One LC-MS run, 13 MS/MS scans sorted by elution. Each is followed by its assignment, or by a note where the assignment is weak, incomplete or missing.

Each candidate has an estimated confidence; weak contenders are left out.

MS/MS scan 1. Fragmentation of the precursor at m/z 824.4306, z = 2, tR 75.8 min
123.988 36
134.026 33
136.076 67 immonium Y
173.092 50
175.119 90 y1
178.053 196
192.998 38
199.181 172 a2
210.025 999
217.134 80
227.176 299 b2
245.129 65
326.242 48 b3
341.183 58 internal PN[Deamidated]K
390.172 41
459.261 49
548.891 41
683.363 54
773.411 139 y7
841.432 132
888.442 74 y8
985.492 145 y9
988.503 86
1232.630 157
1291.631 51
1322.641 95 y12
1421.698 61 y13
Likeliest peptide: IIVSYSPN[Deamidated]KGNPAMR, 90%
Formula: C72H118N20O22S
Bonds covered: 6 of 14

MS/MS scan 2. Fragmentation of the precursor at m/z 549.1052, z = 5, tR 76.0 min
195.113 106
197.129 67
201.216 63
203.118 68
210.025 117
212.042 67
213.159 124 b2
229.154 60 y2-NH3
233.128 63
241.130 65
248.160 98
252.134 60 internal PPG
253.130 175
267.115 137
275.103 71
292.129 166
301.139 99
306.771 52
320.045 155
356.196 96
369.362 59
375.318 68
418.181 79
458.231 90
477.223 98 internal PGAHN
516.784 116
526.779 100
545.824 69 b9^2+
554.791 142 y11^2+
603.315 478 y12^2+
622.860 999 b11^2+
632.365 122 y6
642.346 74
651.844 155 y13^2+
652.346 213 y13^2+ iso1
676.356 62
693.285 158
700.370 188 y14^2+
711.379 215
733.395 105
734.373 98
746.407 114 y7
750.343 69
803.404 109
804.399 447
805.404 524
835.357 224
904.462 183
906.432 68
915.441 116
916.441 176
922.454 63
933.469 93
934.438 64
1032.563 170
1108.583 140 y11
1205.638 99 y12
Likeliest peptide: LVKGIYRYPPGPPPPPGAHNPTSTVK as its M+1 isotope, 90%
Formula: C128H198N34O33
Bonds covered: 9 of 25

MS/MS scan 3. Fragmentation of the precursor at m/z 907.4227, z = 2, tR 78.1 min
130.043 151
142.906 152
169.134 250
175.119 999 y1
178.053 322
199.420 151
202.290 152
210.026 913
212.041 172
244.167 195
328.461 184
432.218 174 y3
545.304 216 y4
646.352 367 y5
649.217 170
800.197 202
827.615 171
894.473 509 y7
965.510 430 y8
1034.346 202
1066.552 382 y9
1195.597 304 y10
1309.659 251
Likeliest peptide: GASSNSNETATFTLQER as its M+1 isotope, 99%
Formula: C73H117N23O31
Bonds covered: 8 of 16

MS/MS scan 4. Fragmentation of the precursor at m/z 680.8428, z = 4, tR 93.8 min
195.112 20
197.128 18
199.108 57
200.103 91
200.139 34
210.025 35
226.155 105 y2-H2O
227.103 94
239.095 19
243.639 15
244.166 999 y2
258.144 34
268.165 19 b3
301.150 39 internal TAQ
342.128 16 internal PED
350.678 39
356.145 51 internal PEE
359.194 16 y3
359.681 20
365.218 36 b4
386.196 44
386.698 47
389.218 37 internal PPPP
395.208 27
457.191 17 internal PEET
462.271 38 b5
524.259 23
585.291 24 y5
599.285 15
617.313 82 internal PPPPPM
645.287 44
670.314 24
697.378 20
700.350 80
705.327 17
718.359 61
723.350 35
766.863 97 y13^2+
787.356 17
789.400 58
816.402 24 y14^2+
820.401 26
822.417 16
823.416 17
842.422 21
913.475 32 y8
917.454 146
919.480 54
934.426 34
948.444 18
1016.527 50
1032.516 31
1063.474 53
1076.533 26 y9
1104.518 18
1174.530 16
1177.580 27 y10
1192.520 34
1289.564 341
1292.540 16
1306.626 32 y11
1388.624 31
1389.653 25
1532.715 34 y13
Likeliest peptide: VAPPPPPMTAQVPEETYATRPEDPK as its M+2 isotope, 98%
Formula: C121H188N30O39S
Bonds covered: 12 of 24

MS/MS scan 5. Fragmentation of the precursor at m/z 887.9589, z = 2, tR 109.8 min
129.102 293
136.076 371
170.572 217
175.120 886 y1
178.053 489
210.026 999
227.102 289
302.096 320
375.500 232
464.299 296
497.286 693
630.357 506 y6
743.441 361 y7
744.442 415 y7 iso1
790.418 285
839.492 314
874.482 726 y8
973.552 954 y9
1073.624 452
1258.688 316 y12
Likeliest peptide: ISAEDGEVVMITGTPVR as its M+1 isotope, 90%
Formula: C75H128N20O27S
Bonds covered: 6 of 16

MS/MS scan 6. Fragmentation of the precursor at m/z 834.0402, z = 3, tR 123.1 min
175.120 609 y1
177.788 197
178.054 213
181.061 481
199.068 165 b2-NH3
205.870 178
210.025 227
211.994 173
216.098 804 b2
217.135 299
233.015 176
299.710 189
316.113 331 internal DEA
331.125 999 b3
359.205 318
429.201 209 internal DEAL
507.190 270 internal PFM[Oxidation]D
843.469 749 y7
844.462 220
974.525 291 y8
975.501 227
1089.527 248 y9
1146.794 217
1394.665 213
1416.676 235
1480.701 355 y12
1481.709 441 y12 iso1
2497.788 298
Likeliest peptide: SQDMDEALQPFM[Oxidation]DMPQSLKDR as its M+2 isotope, 90%
Formula: C103H164N28O38S3
Bonds covered: 7 of 20

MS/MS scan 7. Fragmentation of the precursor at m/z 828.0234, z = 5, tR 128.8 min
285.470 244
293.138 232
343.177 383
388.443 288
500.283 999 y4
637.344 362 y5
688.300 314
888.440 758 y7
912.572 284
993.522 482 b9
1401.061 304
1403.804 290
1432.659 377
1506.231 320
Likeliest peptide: RLLQSHNGSPVTLLSGDAENIPFVDLQASADHNHPEVR as its M+2 isotope, 60% or something else, 40%

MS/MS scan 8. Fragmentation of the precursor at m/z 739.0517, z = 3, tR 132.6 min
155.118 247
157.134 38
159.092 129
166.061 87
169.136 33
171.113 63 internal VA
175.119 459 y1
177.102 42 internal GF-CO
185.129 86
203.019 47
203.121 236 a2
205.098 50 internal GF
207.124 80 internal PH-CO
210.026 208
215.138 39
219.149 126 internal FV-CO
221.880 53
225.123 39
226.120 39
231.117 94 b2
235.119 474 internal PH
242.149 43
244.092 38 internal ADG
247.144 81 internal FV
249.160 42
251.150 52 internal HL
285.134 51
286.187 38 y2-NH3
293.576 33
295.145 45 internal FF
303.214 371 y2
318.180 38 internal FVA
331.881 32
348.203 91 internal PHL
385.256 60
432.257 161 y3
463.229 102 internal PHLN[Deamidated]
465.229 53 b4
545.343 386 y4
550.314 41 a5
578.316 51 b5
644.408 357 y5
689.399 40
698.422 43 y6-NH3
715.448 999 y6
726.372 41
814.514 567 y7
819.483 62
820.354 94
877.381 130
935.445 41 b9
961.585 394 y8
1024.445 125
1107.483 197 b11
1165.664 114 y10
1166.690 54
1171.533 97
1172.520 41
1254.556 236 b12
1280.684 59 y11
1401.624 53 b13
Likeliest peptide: VMPHLN[Deamidated]GNADGFFVAVLEKR, 80% or VMPHLNGN[Deamidated]ADGFFVAVLEKR, 10%
These differ only in where the modification sits.

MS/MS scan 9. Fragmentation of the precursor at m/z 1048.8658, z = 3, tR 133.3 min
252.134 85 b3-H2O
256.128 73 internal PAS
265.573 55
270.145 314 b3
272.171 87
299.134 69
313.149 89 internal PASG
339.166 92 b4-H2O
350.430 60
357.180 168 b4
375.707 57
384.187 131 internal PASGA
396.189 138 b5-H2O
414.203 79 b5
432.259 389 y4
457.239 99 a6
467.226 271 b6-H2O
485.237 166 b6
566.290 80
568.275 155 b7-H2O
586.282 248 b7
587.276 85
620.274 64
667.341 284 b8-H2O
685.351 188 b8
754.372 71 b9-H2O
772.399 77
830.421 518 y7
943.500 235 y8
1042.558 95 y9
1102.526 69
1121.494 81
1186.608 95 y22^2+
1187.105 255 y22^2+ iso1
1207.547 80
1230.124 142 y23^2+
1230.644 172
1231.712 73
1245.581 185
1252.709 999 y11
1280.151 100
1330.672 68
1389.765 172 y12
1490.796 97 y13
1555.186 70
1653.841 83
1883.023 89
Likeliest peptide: TPASGATVSPSSFAGATYTHPLVLPWDSVAR as its M+1 isotope, 90%
Formula: C142H215N37O44
Bonds covered: 14 of 30

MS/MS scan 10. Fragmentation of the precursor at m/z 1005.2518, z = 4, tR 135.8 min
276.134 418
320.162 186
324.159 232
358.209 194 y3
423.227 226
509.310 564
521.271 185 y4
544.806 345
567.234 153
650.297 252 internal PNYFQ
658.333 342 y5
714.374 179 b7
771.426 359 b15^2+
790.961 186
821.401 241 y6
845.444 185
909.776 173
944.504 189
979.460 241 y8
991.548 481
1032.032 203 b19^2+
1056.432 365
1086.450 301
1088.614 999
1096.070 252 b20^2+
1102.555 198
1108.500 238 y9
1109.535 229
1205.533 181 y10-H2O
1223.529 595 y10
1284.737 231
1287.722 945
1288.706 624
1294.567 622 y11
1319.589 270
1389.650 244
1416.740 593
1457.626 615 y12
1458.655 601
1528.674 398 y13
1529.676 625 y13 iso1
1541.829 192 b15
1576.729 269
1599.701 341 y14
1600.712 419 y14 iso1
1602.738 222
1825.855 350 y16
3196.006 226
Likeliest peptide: KATLNADGLRESLTAPNYFQILAAYADESAYHYNPK as its M+2 isotope, 90%
Formula: C181H271N47O57
Bonds covered: 15 of 35

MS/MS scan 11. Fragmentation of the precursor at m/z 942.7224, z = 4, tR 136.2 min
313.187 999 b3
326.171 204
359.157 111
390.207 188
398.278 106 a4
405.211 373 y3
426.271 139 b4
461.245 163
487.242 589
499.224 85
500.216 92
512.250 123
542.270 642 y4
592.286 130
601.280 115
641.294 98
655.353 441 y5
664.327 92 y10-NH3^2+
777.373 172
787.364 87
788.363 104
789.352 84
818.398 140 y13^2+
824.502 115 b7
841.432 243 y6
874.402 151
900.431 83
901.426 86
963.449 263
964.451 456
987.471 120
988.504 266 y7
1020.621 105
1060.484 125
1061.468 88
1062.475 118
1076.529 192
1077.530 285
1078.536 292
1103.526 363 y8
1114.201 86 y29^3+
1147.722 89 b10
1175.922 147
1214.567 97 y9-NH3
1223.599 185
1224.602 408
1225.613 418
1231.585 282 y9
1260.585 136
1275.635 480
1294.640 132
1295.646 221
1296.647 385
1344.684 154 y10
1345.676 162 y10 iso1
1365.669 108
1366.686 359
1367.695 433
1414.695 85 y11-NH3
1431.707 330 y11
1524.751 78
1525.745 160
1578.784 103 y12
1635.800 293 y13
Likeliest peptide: IQAILERPLLNSGSDGESSYGFSLQDFWLHTER as its M+2 isotope, 90%
Formula: C168H253N45O54
Bonds covered: 15 of 32

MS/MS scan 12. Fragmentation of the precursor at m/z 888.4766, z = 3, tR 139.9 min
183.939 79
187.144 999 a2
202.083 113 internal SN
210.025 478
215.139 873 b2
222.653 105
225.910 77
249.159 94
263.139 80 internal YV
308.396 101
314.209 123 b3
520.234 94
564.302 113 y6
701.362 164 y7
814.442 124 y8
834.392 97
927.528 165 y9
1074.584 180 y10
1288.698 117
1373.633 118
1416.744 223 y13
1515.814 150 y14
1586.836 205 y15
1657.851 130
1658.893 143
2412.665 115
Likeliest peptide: TLVSNLDYVAAVENVFLLHSSGVSK as its M+1 isotope, 90%
Formula: C120H192N30O38
Bonds covered: 10 of 24

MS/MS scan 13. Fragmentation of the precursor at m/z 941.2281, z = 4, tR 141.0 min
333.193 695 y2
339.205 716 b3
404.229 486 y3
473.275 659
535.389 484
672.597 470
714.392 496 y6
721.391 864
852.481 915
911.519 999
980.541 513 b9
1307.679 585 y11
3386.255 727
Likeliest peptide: LQPLQEVTAIEPSPGMMEIGTMVLHDDIPNVAWK as its M+2 isotope, 60% or something else, 40%

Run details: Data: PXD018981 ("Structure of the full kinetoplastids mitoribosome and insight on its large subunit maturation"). The study's record names Leishmania tarentolae and Trypanosoma cruzi cruzi. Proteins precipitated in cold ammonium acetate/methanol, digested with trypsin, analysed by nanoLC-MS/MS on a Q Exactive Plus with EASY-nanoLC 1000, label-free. Proteins were subjected to digestion with trypsin. The data were collected using HCD fragmentation.